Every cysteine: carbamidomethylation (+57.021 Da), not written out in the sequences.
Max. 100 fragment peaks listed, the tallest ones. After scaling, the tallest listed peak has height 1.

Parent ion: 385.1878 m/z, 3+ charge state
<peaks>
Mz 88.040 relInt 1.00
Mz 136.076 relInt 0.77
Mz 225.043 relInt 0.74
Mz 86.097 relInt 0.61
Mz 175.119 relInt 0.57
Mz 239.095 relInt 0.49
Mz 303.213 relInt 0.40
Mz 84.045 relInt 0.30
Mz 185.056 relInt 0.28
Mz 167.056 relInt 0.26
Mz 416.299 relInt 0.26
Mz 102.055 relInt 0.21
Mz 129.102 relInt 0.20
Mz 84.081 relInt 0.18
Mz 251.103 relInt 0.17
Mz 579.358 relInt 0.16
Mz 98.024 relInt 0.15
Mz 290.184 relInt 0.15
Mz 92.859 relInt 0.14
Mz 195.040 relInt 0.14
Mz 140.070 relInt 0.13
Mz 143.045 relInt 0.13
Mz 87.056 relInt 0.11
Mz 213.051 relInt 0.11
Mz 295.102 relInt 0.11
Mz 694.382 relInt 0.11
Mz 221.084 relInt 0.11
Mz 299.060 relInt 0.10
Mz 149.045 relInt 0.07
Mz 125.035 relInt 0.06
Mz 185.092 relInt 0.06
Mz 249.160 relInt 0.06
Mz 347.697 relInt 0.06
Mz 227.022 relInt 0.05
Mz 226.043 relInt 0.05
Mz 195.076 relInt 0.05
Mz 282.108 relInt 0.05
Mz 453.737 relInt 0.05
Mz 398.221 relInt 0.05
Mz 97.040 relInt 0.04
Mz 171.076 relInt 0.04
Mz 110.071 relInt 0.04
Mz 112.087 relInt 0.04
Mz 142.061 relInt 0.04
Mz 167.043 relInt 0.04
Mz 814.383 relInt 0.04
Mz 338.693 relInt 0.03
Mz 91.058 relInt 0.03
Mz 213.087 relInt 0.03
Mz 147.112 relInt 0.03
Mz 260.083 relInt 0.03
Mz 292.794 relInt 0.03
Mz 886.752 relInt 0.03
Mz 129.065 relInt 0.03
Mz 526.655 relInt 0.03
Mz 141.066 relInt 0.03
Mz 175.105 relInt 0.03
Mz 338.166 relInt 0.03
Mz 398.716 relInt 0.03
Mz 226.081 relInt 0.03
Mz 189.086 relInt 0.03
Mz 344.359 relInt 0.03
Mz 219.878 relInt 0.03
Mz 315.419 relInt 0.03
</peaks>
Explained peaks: {"175.119": "y1 +R", "303.213": "y2 +K", "416.299": "y3 +I", "579.358": "y4 +Y", "290.184": "y4^2+", "694.382": "y5 +D", "347.697": "y5^2+", "398.221": "y6^2+ +T", "338.693": "y5-H2O^2+", "453.737": "y7-H2O^2+", "213.051": "b2-NH3", "88.040": "a1", "84.045": "Imm-E-H2O", "84.081": "Imm-K-NH3", "86.097": "Imm-L/I", "87.056": "Imm-N", "102.055": "Imm-E", "112.087": "Imm-R-NH3", "136.076": "Imm-Y"}
Peptide matches:
* DNETDYIKR, near certain, 99%
PTMs: none
Mass error: +0.4 ppm
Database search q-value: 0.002
Measured neutral mass: 1152.542 Da
Residues the ladder does not order: D1-E3

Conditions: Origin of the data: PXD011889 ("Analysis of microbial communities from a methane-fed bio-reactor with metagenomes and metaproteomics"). Recorded for this sample: organism: bioreactor microbial community (Methylocystis, Pseudoxanthomonas, Meiothermus); treatment: methane with selenate as electron acceptor. Enzyme: trypsin. Setup: Q Exactive Plus, HCD.